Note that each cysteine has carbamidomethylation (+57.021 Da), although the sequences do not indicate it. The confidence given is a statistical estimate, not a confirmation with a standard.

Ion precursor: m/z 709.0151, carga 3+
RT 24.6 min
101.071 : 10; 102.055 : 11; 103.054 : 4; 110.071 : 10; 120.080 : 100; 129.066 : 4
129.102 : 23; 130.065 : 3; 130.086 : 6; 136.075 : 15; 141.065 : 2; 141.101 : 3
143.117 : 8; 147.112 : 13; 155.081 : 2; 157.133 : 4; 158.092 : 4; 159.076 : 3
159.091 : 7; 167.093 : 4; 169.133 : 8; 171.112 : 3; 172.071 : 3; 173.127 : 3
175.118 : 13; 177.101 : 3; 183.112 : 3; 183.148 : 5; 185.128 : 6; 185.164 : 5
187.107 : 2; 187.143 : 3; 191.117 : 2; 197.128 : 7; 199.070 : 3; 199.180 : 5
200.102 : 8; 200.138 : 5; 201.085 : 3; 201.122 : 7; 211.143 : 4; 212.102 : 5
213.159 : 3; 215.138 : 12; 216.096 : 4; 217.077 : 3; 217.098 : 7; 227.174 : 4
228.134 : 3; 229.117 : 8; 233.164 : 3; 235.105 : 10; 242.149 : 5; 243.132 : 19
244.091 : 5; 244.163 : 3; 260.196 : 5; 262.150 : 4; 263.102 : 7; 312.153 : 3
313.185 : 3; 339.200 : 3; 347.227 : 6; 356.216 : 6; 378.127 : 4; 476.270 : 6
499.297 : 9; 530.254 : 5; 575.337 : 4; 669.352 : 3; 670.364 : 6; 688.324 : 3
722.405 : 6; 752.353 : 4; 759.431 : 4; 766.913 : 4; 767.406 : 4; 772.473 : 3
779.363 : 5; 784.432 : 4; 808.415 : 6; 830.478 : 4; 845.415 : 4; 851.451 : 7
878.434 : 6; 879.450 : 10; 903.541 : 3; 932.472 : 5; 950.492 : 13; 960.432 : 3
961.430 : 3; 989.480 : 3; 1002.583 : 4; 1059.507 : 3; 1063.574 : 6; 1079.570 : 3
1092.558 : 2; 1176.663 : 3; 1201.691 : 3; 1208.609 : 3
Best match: FDDTNPVKEDIEFVESIK
Estimated confidence: near certain, 99%
Chemical formula: C95H145N21O34; Precursor error: -1.3 ppm; Precursor neutral mass: 2124.023 Da; Residues whose order the peaks leave open: T4-N5, P6-K8, D10-I11
Fragment assignments:
102.055  immonium E
120.080  immonium F
129.102  y1-H2O
130.086  y1-NH3
147.112  y1
235.105  a2
260.196  y2
263.102  b2
347.227  y3
378.127  b3
476.270  y4
575.337  y5
722.405  y6
766.913  y13²⁺
851.451  y7
989.480  y17²⁺
1079.570  y9
1208.609  y10

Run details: Digestion enzyme: trypsin. Mass spectrometer: Q Exactive HF. Fragmentation method: HCD.